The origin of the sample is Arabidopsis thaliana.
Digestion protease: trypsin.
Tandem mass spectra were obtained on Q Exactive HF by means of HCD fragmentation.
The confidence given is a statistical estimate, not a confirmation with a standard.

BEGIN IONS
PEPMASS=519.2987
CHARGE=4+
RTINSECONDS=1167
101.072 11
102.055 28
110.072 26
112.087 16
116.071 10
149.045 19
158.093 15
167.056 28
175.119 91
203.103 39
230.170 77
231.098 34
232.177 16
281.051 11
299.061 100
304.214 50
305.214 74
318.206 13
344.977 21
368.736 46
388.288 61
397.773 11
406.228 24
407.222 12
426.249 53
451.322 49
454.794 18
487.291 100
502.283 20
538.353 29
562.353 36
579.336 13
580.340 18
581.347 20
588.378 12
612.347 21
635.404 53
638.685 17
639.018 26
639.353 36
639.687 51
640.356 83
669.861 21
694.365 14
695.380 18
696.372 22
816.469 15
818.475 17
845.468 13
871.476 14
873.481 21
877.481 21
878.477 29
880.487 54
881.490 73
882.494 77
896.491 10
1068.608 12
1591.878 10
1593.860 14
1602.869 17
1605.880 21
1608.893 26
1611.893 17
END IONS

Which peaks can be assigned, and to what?
175.12 y1 +R; 304.21 y2++ +K[+304.2071]; 368.74 y3++ +E; 426.25 y4++ +D; 397.77 b2++ +[+304.2071]-GK[+304.2071]; 454.79 b3++ +N; 612.35 b6++ +EAD; 669.86 b7++ +D; 158.09 y1-NH3; 102.06 E immonium; 112.09 R-NH3 immonium; 305.21 cleaved tag

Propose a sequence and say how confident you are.
- [+304.2071]-GK[+304.2071]NEADDEK[+304.2071]R	0.99

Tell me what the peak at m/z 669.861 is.
At m/z 669.861 the ion is b7++, which denotes the first 7 residues (GKNEADD), charge 2+.

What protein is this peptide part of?
Eukaryotic translation initiation factor 4C (MXH1.2, F4K1D3), residues 15 to 24 (shared; other genes: 3).

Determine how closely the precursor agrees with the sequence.
Compared with the calculated m/z (519.2982), the error amounts to +1.0 ppm.